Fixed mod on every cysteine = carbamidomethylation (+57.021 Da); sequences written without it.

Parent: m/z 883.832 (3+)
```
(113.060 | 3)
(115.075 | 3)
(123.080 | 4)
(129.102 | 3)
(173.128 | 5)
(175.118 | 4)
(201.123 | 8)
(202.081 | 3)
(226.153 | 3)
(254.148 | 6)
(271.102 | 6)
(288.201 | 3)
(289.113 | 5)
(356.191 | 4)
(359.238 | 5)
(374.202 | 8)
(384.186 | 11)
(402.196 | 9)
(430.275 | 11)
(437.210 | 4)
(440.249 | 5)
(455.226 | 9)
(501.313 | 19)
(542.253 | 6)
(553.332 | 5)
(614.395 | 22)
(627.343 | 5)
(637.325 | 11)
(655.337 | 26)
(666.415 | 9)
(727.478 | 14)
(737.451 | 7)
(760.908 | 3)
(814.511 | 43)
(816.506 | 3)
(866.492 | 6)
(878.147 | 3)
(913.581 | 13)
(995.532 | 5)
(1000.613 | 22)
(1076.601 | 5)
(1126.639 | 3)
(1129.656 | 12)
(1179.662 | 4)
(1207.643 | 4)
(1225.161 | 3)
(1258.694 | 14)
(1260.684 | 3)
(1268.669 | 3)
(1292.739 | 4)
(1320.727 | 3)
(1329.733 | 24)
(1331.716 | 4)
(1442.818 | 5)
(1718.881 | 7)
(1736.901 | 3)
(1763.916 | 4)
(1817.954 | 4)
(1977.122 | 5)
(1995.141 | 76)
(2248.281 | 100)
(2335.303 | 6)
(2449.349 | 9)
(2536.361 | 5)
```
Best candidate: LSGGSPGVPVDKLIAEESVSLLAAALR (99%)
Chemical formula: C117H201N31O38 | Calculated monoisotopic mass: 2648.4749 Da | Share of listed intensity explained: 84% | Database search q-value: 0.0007 | Taxon: Mus musculus | Neutral mass: 2648.474 Da
Peaks accounted for:
173.128: a2
175.118: y1
201.123: b2
202.081: internal SGG
254.148: internal PGV
288.201: y2
289.113: internal SGGS
359.238: y3
374.202: a5
384.186: b5-H2O
402.196: b5
430.275: y4
440.249: internal PVDK
501.313: y5
553.332: internal PVDKL
614.395: y6
627.343: a8
637.325: b8-H2O
655.337: b8
666.415: internal PVDKLI
727.478: y7
760.908: b16++
814.511: y8
878.147: precursor-NH3+++
913.581: y9
1000.613: y10
1129.656: y11
1258.694: y12
1329.733: y13
1442.818: y14
1718.881: b18-H2O
1736.901: b18
1817.954: b19-H2O
1977.122: y19-H2O
1995.141: y19
2248.281: y22
2335.303: y23
2449.349: y25
2536.361: y26

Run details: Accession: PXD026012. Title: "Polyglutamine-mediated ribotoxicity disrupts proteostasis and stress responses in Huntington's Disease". Species listed for the study: Homo sapiens and Mus musculus. Recorded for this sample: method: HCD, Orbitrap MS/MS peak list (MaxQuant). The proteins had been digested by trypsin. The peak lists were processed by MaxQuant, which moves fragments of known charge to their 1+ m/z.